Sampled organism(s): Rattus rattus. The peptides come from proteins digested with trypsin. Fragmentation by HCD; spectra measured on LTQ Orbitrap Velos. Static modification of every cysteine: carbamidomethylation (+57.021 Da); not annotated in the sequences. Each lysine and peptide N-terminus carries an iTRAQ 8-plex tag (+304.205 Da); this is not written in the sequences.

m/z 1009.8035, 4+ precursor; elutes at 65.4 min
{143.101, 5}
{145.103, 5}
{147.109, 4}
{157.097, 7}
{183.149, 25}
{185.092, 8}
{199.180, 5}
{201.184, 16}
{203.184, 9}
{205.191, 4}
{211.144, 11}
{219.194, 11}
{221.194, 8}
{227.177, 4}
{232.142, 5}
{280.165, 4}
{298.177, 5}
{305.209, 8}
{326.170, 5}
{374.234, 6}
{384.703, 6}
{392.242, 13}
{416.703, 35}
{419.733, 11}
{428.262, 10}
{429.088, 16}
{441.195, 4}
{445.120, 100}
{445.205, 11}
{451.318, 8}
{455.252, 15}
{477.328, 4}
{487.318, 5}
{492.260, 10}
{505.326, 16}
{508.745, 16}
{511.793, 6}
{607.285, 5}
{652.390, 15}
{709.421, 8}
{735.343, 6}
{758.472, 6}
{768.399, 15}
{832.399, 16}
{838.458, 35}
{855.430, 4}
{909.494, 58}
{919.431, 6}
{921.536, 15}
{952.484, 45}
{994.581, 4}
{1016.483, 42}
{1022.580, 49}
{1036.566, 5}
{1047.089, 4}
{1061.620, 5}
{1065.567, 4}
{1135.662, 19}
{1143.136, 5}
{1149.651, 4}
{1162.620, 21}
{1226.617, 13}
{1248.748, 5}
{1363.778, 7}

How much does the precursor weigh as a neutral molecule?
Subtract 1.00728 from the m/z and multiply the result by 4: 4035.185 Da.

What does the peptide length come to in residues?
Length: 32 residues.

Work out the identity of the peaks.
909.494 b6 | 1022.580 b7 | 952.484 y9-CH4SO | 1016.483 y9 | 838.458 b5 | 416.703 y7 2+ | 183.149 PL-CO internal | 1162.620 y11-CH4SO | 1135.662 b8 | 505.326 b2 | 508.745 y9 2+ | 832.399 y7 | 921.536 PLDKY internal | 768.399 y7-CH4SO | 652.390 b3 | 1226.617 y11 | 392.242 b1 | 211.144 PL internal | 428.262 y4-CH4SO | 492.260 y4 | 185.092 PS internal | 305.209 whole tag | 709.421 b4 | 157.097 PS-CO internal | 1363.778 b10 | 919.431 y8 | 384.703 y7-CH4SO 2+ | 758.472 PLDK internal | 735.343 y6 | 1248.748 b9 | 199.180 LL-CO internal | 607.285 y5 | 232.142 y2 | 326.170 IDP internal | 487.318 b2-H2O | 298.177 PLS internal | 855.430 y8-CH4SO | 477.328 a2 | 1065.567 y10-CH4SO | 280.165 PLS-H2O internal | 441.195 DPLD internal | 994.581 a7 | 227.177 LL internal

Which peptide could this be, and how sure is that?
1) SIFGEALLIDPLDKYPLSAGTPLPSPQDLM(+15.99)GR, probability 99%

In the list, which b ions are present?
b1, b2, b3, b4, b5, b6, b7, b8, b9 and b10.

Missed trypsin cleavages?
Yes: after K14 (1 in all).

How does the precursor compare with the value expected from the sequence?
Calc. m/z 1009.8036, error -0.1 ppm.

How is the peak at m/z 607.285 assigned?
The signal at m/z 607.285 is annotated y5: the last 5 residues (DLMGR), charge 1+.